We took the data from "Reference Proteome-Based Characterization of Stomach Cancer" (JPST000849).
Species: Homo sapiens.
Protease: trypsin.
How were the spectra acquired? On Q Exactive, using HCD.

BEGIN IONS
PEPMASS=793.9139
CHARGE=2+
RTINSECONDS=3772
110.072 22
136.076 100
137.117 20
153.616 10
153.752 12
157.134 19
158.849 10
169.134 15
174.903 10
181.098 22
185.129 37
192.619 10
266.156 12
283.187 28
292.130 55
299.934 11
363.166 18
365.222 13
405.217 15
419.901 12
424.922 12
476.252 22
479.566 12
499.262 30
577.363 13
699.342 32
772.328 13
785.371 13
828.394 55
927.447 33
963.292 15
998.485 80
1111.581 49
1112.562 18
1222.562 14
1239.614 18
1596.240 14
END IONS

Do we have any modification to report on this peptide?
Yes, it has a heavy SILAC label on K14.

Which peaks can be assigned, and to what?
{"283.187": "y2 +QK(+8)", "499.262": "y4 +SE", "699.342": "y6 +AE", "828.394": "y7 +E", "927.447": "y8 +V", "998.485": "y9 +A", "1111.581": "y10 +L", "1239.614": "y11 +Q", "185.129": "b2 +IA", "476.252": "b4 +YQ", "137.117": "y1-18", "266.156": "y2-17", "157.134": "a2", "292.130": "YQ internal", "363.166": "AYQ internal", "405.217": "YQL internal", "136.076": "Imm-Y"}

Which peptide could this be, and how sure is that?
IAYQLAVEAESEQK(+8) (very high)

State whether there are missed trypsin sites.
It has none.

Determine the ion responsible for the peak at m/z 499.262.
m/z 499.262: y4, the last 4 residues (SEQK), charge 1+.

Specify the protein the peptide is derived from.
Coatomer subunit beta' (COPB2, P35606), residues 656 to 669.